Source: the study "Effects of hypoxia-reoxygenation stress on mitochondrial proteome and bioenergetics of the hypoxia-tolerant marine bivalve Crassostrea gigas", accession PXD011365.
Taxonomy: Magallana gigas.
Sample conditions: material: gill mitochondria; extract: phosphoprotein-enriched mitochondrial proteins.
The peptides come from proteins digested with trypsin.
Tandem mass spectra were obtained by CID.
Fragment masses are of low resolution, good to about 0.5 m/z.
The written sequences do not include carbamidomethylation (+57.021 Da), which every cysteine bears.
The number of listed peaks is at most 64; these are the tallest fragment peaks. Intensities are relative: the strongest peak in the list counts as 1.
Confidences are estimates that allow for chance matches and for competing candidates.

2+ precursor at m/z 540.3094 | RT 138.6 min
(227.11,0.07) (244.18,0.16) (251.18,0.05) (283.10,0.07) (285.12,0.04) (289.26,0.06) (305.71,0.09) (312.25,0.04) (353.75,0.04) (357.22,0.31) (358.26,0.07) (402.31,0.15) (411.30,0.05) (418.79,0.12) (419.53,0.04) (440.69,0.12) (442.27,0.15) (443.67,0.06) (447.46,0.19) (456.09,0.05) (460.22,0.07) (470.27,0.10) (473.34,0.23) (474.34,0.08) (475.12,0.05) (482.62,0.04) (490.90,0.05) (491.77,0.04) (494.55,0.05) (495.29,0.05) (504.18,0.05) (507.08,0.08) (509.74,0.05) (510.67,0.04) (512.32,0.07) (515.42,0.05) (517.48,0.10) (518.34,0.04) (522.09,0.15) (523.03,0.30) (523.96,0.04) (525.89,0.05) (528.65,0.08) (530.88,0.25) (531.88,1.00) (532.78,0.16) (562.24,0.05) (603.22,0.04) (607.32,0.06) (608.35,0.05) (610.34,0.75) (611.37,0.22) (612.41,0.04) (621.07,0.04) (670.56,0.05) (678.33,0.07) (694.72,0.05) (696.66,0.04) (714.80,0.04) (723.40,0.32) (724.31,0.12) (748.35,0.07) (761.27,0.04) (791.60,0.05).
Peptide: WGLIHAINR, 0.99
Mods: none | Precursor mass error: +0.6 ppm | Cleavages seen: 7 of 8 | Precursor neutral mass: 1078.604 Da | Peptide ends: one end was not made by the enzyme | Stretches of unproven order: N8-R9
Fragment matches:
(227.11,0.07)(?) (244.18,0.16)(b2) (251.18,0.05)(?) (283.10,0.07)(?) (285.12,0.04)(?) (289.26,0.06)(y2) (305.71,0.09)(y5^2) (312.25,0.04)(?) (353.75,0.04)(?) (357.22,0.31)(b3) (358.26,0.07)(b3+i) (402.31,0.15)(y3) (411.30,0.05)(?) (418.79,0.12)(y7^2) (419.53,0.04)(?) (440.69,0.12)(?) (442.27,0.15)(a4) (443.67,0.06)(?) (447.46,0.19)(y8^2) (456.09,0.05)(?) (460.22,0.07)(?) (470.27,0.10)(b4) (473.34,0.23)(y4) (474.34,0.08)(y4+i) (475.12,0.05)(?) (482.62,0.04)(?) (490.90,0.05)(?) (491.77,0.04)(?) (494.55,0.05)(?) (495.29,0.05)(?) (504.18,0.05)(?) (507.08,0.08)(?) (509.74,0.05)(?) (510.67,0.04)(?) (512.32,0.07)(?) (515.42,0.05)(?) (517.48,0.10)(?) (518.34,0.04)(?) (522.09,0.15)(?) (523.03,0.30)(?) (523.96,0.04)(?) (525.89,0.05)(?) (528.65,0.08)(?) (530.88,0.25)(?) (531.88,1.00)(?) (532.78,0.16)(?) (562.24,0.05)(?) (603.22,0.04)(?) (607.32,0.06)(b5) (608.35,0.05)(?) (610.34,0.75)(y5) (611.37,0.22)(y5+i) (612.41,0.04)(?) (621.07,0.04)(?) (670.56,0.05)(?) (678.33,0.07)(b6) (694.72,0.05)(?) (696.66,0.04)(?) (714.80,0.04)(?) (723.40,0.32)(y6) (724.31,0.12)(y6+i) (748.35,0.07)(?) (761.27,0.04)(?) (791.60,0.05)(b7).